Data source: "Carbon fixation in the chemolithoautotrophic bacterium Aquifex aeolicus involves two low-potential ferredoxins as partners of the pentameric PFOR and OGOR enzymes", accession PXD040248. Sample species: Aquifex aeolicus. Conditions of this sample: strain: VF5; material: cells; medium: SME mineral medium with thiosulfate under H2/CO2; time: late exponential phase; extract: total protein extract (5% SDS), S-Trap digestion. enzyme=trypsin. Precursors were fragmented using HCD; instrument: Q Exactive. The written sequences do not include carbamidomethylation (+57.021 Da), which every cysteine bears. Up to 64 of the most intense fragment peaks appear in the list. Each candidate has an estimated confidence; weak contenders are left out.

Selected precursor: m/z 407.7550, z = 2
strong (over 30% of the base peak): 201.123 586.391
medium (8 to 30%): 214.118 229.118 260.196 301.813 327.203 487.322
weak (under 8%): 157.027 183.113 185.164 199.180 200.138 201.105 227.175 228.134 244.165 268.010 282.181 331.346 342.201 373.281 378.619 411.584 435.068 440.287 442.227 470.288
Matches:
  DLVNILK	0.95
Mods: none
Elemental formula: C37H67N9O11
Monoisotopic mass: 813.4960 Da
Error: -0.7 ppm
Intensity explained: 84%
Cleavages seen: 4 of 6
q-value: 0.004
Cleavage: one end was not made by the enzyme
Stretches of unproven order: D1-L2, L6-K7
Fragment annotation:
| m/z | ion |
|---|---|
| 260.196 | y2 +LK |
| 373.281 | y3 +I |
| 487.322 | y4 +N |
| 244.165 | y4++ |
| 586.391 | y5 +V |
| 229.118 | b2 +DL |
| 442.227 | b4 +VN |
| 201.123 | a2 |
| 199.180 | int. IL-CO |
| 200.138 | int. NI-CO |
| 214.118 | int. VN |
| 227.175 | int. IL |
| 228.134 | int. NI |
| 327.203 | int. LVN |
| 440.287 | int. LVNI |